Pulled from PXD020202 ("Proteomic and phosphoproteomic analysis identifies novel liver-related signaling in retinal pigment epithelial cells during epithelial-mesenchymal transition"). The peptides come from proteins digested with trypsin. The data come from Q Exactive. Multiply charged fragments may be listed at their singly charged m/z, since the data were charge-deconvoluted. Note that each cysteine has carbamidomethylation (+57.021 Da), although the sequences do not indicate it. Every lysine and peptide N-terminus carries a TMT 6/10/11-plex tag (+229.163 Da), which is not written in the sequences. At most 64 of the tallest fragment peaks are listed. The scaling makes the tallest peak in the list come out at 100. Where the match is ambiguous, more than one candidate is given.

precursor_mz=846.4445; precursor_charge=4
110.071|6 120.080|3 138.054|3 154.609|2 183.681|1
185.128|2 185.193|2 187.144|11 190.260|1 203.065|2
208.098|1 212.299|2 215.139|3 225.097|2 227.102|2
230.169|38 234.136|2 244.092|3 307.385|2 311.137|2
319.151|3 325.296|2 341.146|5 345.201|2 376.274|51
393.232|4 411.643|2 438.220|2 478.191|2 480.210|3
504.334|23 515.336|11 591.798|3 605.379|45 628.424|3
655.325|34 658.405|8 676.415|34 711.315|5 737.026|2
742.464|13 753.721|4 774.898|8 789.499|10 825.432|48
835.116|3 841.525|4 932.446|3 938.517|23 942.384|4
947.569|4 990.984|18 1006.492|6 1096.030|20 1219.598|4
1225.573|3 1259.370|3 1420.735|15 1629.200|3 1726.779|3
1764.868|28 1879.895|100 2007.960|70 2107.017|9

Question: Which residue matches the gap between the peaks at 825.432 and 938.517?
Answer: The gap equals 113.085 and corresponds to leucine or isoleucine (L/I), which has a residue mass of 113.084.

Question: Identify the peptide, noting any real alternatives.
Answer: YFDLGLPNRDQTDDQVTIDSALATQK
Certainty: 0.99

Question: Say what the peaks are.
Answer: 120.080 immonium F, 185.128 int. AL, 187.144 int. TI-CO, 203.065 int. DS, 215.139 int. TI, 230.169 cleaved tag, 244.092 int. DQ, 376.274 y1, 393.232 b1, 504.334 y2, 605.379 y3, 655.325 b3, 658.405 y4-H2O, 676.415 y4, 774.898 b11++, 789.499 y5, 825.432 b5, 938.517 b6, 947.569 y7, 1096.030 b17-NH3++, 1420.735 b10, 1764.868 b13, 1879.895 b14, 2007.960 b15, 2107.017 b16